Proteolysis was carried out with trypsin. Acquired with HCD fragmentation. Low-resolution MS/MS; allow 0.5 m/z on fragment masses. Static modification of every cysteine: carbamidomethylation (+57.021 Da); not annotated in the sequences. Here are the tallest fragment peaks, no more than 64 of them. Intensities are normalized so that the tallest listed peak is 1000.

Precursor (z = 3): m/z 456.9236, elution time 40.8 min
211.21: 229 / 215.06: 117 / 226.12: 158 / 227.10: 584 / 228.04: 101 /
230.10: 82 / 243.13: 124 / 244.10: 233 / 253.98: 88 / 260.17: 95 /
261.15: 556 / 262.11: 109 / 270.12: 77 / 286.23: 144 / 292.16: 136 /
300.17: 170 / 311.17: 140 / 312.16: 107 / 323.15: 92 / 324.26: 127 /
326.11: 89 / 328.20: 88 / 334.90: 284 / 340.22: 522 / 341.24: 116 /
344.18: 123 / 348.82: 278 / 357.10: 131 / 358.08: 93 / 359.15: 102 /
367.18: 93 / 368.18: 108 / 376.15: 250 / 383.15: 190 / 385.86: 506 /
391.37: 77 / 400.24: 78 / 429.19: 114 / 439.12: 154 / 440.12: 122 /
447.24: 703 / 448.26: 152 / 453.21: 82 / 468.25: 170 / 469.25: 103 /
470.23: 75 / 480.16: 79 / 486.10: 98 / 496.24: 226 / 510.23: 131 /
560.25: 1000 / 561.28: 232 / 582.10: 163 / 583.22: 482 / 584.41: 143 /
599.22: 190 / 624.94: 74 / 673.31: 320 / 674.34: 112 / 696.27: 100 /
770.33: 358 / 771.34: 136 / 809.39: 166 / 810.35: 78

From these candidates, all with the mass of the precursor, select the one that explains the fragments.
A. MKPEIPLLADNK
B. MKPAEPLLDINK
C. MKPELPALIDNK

A (MKPEIPLLADNK).

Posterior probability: 0.99
Ions assigned: 261.15 y2 +NK | 376.15 y3 +D | 447.24 y4 +A | 560.25 y5 +L | 673.31 y6 +L | 770.33 y7 +P | 385.86 y7++ | 260.17 b2 +MK | 357.10 b3 +P | 486.10 b4 +E | 599.22 b5 +I | 300.17 b5++ | 696.27 b6 +P | 348.82 b6++ | 809.39 b7 +L | 359.15 y3-NH3 | 429.19 y4-H2O | 243.13 y2-H2O or b2-NH3 | 244.10 y2-NH3 or b4++ | 448.26 y4 13C | 561.28 y5 13C | 674.34 y6 13C | 771.34 y7 13C | 810.35 b7 13C